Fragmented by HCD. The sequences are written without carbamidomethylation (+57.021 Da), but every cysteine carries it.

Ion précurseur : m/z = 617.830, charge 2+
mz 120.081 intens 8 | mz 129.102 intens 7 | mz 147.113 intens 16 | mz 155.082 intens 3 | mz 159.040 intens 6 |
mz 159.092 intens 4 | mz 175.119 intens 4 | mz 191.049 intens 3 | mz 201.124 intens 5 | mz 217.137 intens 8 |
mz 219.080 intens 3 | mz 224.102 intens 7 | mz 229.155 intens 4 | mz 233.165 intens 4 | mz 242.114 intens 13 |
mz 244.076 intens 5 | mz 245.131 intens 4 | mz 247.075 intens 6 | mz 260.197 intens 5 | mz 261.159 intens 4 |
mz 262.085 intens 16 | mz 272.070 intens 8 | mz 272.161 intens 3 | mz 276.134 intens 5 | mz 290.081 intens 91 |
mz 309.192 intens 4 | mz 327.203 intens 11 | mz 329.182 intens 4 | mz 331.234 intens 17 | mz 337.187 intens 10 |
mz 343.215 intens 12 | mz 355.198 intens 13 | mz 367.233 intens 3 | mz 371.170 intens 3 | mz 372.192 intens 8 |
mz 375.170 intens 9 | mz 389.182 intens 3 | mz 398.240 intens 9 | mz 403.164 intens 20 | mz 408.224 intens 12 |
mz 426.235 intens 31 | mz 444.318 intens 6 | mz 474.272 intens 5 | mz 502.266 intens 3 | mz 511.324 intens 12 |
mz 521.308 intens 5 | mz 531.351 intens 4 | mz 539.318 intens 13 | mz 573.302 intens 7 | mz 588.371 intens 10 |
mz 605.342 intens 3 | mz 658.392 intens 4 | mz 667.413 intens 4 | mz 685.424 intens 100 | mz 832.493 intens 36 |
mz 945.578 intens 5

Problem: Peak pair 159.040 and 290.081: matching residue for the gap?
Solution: Gap 131.041: methionine (M), residue mass 131.040.

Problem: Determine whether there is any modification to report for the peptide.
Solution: Yes, as follows: carbamylation on the N-terminus.

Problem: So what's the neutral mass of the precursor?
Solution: From (m/z − 1.00728) × 2 we get 1233.645 Da.

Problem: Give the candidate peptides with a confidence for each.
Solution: [+43.0058]-DMLFPGSIALK (firm)

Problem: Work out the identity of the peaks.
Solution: 120.081 [F immonium], 129.102 [y(1)-H2O], 147.113 [y(1)], 155.082 [internal PG], 159.040 [b(1)], 201.124 [internal SI], 217.137 [internal ML-CO], 224.102 [internal PGS-H2O], 233.165 [internal LF-CO], 242.114 [internal PGS], 245.131 [internal ML], 260.197 [y(2)], 261.159 [internal LF], 262.085 [a(2)], 272.070 [b(2)-H2O], 272.161 [internal SIA], 290.081 [b(2)], 329.182 [internal GSIA], 331.234 [y(3)], 343.215 [y(7)++], 355.198 [internal PGSI], 375.170 [a(3)], 389.182 [internal FPGS], 403.164 [b(3)], 426.235 [internal PGSIA], 444.318 [y(4)], 531.351 [y(5)], 539.318 [internal PGSIAL], 588.371 [y(6)], 667.413 [y(7)-H2O], 685.424 [y(7)], 832.493 [y(8)], 945.578 [y(9)]

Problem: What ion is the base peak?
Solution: m/z 685.424 is labelled y(7), which refers to the last 7 residues (PGSIALK), charge 1+.

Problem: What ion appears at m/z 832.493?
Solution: m/z 832.493 is y(8): the last 8 residues (FPGSIALK), charge 1+.

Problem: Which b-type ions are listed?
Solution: b1, b2 and b3.

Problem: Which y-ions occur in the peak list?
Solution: y1, y2, y3, y4, y5, y6, y7, y8 and y9.